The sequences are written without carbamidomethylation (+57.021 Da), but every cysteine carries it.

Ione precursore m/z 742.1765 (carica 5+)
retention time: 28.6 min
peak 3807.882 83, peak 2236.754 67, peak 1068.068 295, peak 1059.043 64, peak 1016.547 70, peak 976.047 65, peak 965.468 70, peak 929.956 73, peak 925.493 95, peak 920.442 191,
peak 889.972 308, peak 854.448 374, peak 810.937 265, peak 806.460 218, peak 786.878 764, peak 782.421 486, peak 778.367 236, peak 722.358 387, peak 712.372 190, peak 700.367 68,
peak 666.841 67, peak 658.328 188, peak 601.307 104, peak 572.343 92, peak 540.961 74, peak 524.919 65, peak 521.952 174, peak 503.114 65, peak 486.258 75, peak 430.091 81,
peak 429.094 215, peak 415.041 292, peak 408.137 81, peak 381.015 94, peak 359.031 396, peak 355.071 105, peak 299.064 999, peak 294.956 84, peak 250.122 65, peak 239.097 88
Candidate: KFRPENQATENQEPSTAASGPASAATMKPHPTVQK [90%]
PTMs: none
Chemical formula: C157H252N48O54S
Calculated monoisotopic mass: 3705.8169 Da
Mass error: +7.9 ppm
Protein's organism: Homo sapiens
Observed mass: 3705.846 Da
Labelled peaks:
- b8^2, 486.26
- y15^3, 521.95
- b13^3, 524.92
- y16^3, 540.96
- y5, 572.34
- b10^2, 601.31
- b11^2, 658.33
- y22^3, 712.37
- b12^2, 722.36
- b13-NH3^2, 778.37
- y15^2, 782.42
- b13^2, 786.88
- y7, 806.46
- y16^2, 810.94
- y17^2, 854.45
- y18^2, 889.97
- b16-H2O^2, 920.44
- y19^2, 925.49
- y22-H2O^2, 1059.04
- y22^2, 1068.07

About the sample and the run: Taxon: Homo sapiens. Proteolysis: trypsin. Fragmentation used: HCD.